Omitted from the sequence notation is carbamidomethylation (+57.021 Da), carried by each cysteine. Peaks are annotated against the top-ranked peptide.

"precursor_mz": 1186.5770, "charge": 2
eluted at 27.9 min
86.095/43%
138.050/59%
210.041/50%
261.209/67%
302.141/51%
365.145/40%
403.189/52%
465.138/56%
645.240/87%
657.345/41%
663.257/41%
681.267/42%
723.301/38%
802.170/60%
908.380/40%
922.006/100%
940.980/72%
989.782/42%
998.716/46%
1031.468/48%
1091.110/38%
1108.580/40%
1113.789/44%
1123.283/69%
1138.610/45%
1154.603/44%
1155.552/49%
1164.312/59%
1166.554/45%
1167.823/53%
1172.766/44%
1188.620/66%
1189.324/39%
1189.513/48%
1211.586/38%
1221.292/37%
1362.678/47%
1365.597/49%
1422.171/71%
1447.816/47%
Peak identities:
1138.61	y9
1447.82	y12 +PLV
681.27	b7
663.26	b7-H2O
1154.60	p-CH4SO^2
86.10	L/I immonium
Interpretation: GTFCGTGPFPLVYM(ox)LNDLLLK, probability 0.60; alternatively something unlisted, probability 0.40
Precursor neutral mass: 2371.139 Da

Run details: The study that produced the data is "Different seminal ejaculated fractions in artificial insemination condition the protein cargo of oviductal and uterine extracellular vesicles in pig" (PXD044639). Sampled organism(s): Sus scrofa domesticus. The sample: strain: Large White x Landrace crossbred sows; time: day 6 after onset of estrus or insemination; method: Agilent 6550 Q-TOF, reversed-phase C18, positive ESI, auto MS/MS. The protease used was trypsin. The fragmentation method was CID.